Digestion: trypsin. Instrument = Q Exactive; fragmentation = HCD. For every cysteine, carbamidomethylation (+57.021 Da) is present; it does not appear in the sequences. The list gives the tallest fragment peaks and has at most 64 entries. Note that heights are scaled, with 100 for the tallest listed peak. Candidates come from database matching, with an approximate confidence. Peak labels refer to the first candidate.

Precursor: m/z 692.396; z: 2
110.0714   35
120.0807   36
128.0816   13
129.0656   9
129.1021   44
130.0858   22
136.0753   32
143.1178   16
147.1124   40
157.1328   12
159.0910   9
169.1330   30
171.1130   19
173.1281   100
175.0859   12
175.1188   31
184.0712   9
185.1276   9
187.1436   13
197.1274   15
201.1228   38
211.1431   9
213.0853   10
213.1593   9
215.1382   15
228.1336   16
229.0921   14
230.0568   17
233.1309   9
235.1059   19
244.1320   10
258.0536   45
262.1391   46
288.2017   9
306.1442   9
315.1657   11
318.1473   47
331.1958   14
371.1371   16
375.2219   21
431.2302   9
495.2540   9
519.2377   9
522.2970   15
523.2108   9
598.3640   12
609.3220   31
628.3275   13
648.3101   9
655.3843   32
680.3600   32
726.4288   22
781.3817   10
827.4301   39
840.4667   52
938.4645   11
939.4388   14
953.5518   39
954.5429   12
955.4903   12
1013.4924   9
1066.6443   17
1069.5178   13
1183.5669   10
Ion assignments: 143.1178 (a2+), 171.1130 (b2+), 175.1188 (y1+), 288.2017 (y2+), 318.1473 (b3+), 431.2302 (b4+), 598.3640 (y5+), 655.3843 (y6+), 726.4288 (y7+), 840.4667 (y8+), 953.5518 (y9+), 1066.6443 (y10+)
Interpretation: GLM[Oxidation]ILNAGPNVIR, probability 99%
Molecular formula: C60H106N18O17S
Calculated monoisotopic mass: 1382.7704 Da
Backbone bonds with an ion: 9 of 12
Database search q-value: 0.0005
Measured neutral mass: 1382.777 Da